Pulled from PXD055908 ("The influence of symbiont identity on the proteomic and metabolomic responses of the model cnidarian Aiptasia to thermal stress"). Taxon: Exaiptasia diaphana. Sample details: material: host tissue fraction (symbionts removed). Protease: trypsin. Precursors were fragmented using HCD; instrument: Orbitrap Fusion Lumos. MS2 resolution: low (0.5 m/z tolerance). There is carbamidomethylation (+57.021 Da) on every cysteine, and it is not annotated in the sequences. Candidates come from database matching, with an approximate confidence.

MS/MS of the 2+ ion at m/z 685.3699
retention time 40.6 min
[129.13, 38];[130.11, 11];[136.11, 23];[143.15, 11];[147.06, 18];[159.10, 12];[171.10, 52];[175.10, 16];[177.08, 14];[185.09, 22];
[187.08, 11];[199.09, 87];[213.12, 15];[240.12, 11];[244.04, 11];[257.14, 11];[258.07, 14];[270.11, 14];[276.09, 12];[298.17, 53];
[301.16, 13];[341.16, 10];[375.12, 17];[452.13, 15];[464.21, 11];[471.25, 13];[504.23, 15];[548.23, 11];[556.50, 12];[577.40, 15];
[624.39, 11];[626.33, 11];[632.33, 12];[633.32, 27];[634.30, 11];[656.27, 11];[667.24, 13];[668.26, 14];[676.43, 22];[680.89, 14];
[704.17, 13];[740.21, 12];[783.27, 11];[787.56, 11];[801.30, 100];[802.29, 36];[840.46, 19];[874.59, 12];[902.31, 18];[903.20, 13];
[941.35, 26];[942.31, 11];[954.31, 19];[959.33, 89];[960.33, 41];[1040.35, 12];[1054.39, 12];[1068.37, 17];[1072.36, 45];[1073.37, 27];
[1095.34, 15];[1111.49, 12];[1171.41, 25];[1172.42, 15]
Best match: VVVIGTPAEEGGGGK
Confidence: tentative
Other possibilities: VVVLGTPAEEGGGGK [tentative]
The I/L forms fit the peaks equally well.
Measured neutral mass: 1368.725 Da
Assigned peaks, assuming the first:
[129.13, 38] y1-H2O;[130.11, 11] ?;[136.11, 23] ?;[143.15, 11] ?;[147.06, 18] y1;[159.10, 12] ?;[171.10, 52] a2;[175.10, 16] ?;[177.08, 14] ?;[185.09, 22] ?;
[187.08, 11] y2-NH3;[199.09, 87] b2;[213.12, 15] ?;[240.12, 11] ?;[244.04, 11] y3-NH3;[257.14, 11] ?;[258.07, 14] ?;[270.11, 14] a3;[276.09, 12] ?;[298.17, 53] b3;
[301.16, 13] ?;[341.16, 10] ?;[375.12, 17] y5;[452.13, 15] ?;[464.21, 11] ?;[471.25, 13] ?;[504.23, 15] y6;[548.23, 11] ?;[556.50, 12] ?;[577.40, 15] ?;
[624.39, 11] ?;[626.33, 11] ?;[632.33, 12] ?;[633.32, 27] y7;[634.30, 11] y7 13C;[656.27, 11] ?;[667.24, 13] ?;[668.26, 14] ?;[676.43, 22] precursor-H2O²⁺;[680.89, 14] ?;
[704.17, 13] y8;[740.21, 12] ?;[783.27, 11] y9-H2O;[787.56, 11] ?;[801.30, 100] y9;[802.29, 36] y9 13C;[840.46, 19] ?;[874.59, 12] ?;[902.31, 18] y10;[903.20, 13] y10 13C;
[941.35, 26] y11-H2O;[942.31, 11] ?;[954.31, 19] ?;[959.33, 89] y11;[960.33, 41] y11 13C;[1040.35, 12] ?;[1054.39, 12] ?;[1068.37, 17] ?;[1072.36, 45] y12;[1073.37, 27] y12 13C;
[1095.34, 15] ?;[1111.49, 12] ?;[1171.41, 25] y13;[1172.42, 15] y13 13C